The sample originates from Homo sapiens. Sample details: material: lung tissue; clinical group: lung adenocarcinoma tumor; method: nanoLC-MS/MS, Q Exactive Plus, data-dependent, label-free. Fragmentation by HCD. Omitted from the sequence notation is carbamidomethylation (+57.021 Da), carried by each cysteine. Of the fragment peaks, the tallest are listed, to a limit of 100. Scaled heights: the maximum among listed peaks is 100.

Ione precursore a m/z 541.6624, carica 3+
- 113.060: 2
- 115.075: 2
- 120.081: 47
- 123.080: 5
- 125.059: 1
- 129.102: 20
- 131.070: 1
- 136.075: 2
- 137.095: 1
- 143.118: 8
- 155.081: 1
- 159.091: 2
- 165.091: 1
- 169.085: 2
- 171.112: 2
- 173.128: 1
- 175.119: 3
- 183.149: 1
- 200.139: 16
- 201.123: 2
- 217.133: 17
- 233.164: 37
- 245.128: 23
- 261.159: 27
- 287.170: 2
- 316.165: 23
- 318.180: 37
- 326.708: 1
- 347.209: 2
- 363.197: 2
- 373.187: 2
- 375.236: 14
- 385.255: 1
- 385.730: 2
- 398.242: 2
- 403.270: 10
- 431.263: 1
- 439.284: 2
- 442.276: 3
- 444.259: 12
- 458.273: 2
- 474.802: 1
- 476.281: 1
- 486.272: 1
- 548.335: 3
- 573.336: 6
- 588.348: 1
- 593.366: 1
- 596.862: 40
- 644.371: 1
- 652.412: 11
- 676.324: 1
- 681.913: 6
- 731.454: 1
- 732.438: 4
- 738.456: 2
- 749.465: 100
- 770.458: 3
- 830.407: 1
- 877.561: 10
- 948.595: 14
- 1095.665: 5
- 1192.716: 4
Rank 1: FLGIPFAKPPLGPLR
Posterior probability: 0.99
Not ruled out: -
Modified residues: none | Molecular formula: C81H127N19O16 | Calculated monoisotopic mass: 1621.9708 Da | Precursor mass error: -3.4 ppm | Intensity explained: 87% | Cleavages seen: 12 of 14 | Stretches of unproven order: P10-L11, P13-L14
Assignments: 120.081 -> immonium F, 143.118 -> internal-LG-CO, 155.081 -> internal-GP, 171.112 -> internal-LG, 175.119 -> y(1), 200.139 -> internal-AK, 217.133 -> internal-PF-CO, 233.164 -> a(2), 245.128 -> internal-PF, 261.159 -> b(2), 316.165 -> internal-PFA, 318.180 -> b(3), 326.708 -> y(6)++, 347.209 -> internal-FAK, 375.236 -> y(7)++, 385.255 -> y(3), 403.270 -> a(4), 431.263 -> b(4), 439.284 -> y(8)++, 442.276 -> y(4), 444.259 -> internal-PFAK, 474.802 -> y(9)++, 548.335 -> y(10)++, 588.348 -> y(11)-NH3++, 596.862 -> y(11)++, 652.412 -> y(6), 681.913 -> y(13)++, 732.438 -> y(7)-NH3, 738.456 -> y(14)++, 749.465 -> y(7), 877.561 -> y(8), 948.595 -> y(9), 1095.665 -> y(10), 1192.716 -> y(11)